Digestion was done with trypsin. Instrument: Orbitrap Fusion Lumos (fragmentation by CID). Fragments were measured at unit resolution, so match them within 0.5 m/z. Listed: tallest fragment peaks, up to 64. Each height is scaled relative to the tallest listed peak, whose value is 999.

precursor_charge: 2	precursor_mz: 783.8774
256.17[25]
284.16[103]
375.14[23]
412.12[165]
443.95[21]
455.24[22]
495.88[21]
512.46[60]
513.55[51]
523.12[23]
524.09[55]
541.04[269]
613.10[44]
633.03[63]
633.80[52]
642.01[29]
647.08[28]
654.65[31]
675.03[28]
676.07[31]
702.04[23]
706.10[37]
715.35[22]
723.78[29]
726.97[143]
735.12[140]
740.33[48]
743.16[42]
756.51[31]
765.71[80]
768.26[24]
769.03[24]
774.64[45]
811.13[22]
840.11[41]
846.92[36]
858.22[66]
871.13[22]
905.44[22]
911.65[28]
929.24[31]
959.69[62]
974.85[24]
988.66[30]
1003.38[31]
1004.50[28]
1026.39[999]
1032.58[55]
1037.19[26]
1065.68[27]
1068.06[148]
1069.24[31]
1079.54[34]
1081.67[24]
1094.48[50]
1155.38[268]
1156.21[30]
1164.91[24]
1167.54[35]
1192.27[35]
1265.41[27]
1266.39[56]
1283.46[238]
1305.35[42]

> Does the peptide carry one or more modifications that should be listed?
No reportable modification.

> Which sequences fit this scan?
PWQEPAMNTHLSR, 0.99

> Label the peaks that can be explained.
284.16 (b2) | 375.14 (y3) | 412.12 (b3) | 523.12 (b4-H2O) | 524.09 (b4-NH3) | 541.04 (b4) | 613.10 (y5) | 726.97 (y6) | 735.12 (y12^2+) | 858.22 (y7) | 929.24 (y8) | 1026.39 (y9) | 1037.19 (b9-H2O) | 1155.38 (y10) | 1156.21 (y10 iso1) | 1192.27 (b10) | 1265.41 (y11-H2O) | 1266.39 (y11-NH3) | 1283.46 (y11) | 1305.35 (b11)

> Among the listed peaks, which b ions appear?
b2, b3, b4, b10 and b11.

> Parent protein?
Sucrase-isomaltase, intestinal (Mgam, A0A571BF69), residues 3481 to 3493.